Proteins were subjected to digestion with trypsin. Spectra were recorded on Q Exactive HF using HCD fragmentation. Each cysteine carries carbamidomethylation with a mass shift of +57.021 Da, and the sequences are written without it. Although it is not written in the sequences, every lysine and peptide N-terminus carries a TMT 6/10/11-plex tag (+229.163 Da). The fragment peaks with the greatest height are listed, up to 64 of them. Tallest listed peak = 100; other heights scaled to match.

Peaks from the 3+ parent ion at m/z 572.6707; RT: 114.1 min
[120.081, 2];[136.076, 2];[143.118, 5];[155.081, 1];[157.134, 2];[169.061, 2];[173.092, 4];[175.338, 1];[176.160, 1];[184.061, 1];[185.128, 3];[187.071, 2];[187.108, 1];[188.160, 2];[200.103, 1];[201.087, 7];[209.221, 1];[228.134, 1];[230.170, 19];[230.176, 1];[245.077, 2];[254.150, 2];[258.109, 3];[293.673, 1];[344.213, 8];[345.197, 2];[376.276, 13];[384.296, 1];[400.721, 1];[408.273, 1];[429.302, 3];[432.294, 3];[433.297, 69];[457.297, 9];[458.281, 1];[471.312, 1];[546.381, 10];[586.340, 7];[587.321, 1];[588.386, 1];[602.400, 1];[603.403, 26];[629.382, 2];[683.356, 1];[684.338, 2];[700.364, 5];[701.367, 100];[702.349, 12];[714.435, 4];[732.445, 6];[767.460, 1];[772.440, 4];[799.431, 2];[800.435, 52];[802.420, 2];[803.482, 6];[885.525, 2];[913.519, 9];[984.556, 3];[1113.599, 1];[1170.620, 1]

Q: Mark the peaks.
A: y1 +K 376.276, y2 +G 433.297, y3 +I 546.381, y4 +G 603.403, y5 +Q[+0.9840] 732.445, y6 +A 803.482, b1 +N 344.213, b2 +I 457.297, b3 +E 586.340, b4 +D 701.367, b5 +V 800.435, b6 +I 913.519, b7 +A 984.556, b8 +Q[+0.9840] 1113.599, b9 +G 1170.620, b4-H2O 683.356, b4-NH3 684.338, a2 429.302, a5 772.440, a6 885.525, IA-CO internal 157.134, AQ[+0.9840]-CO internal 173.092, IA internal 185.128, Q[+0.9840]G internal 187.071, AQ[+0.9840] internal 201.087, GIG internal 228.134, ED internal 245.077, AQ[+0.9840]G internal 258.109, intact tag 230.170

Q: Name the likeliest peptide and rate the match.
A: NIEDVIAQ[+0.9840]GIGK, probability 99%

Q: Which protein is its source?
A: Large ribosomal subunit protein P2 (RPLP2, P05387), residues 50 to 61.